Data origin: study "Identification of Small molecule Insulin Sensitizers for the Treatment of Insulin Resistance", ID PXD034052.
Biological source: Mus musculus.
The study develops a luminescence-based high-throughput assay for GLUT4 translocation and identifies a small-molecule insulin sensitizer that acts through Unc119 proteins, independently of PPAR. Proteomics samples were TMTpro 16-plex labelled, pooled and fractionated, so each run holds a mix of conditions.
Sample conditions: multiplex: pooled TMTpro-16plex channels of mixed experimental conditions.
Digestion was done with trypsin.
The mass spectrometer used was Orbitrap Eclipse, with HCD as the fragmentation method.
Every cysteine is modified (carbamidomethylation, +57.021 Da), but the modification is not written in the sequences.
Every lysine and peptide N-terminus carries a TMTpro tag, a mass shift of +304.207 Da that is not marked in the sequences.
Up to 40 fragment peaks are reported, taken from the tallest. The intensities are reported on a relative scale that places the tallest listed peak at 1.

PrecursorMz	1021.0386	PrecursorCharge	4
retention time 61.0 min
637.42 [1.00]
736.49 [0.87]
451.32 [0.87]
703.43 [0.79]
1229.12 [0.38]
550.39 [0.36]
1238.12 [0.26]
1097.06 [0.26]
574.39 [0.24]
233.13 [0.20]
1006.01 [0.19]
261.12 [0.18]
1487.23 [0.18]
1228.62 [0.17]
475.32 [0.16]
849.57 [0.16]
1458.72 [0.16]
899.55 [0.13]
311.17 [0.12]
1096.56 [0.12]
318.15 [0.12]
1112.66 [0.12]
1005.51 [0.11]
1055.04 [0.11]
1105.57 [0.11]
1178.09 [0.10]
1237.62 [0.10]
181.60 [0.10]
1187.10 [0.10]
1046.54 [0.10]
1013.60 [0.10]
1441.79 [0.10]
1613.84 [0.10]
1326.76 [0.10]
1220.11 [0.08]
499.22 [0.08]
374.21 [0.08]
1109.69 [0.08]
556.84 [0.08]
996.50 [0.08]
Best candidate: GLVEPVNVVDN(deam)GDGTHTVTYTPSQEGPYIVSVK [98%]
Precursor mass error: +1.6 ppm; Explained intensity: 93%; Observed mass: 4080.125 Da; Order not shown by the fragments: G1-L2, P5-V6, V9-D10, G12-D13, G14-T17, P22-G26, P27-Y28
Fragment ions:
y1	451.32
y2	550.39
y3	637.42
y4	736.49
y5	849.57
y7	1109.69
b2	475.32
b3	574.39
b4	703.43
b6	899.55
b7	1013.60
b8	1112.66
b10	1326.76
b11	1441.79
b13	1613.84
b17 2+	1005.51
b18 2+	1055.04
b19 2+	1105.57
b20 2+	1187.10
b21 2+	1237.62
b17-H2O 2+	996.50
b18-NH3 2+	1046.54
b19-H2O 2+	1096.56
b19-NH3 2+	1097.06
b20-H2O 2+	1178.09
b21-H2O 2+	1228.62
b21-NH3 2+	1229.12
PY-CO internal	233.13
PY internal	261.12
PVN internal	311.17
GPY internal	318.15
PYI internal	374.21
PSQEG internal	499.22
b17 2+ M+1	1006.01
b21 2+ M+1	1238.12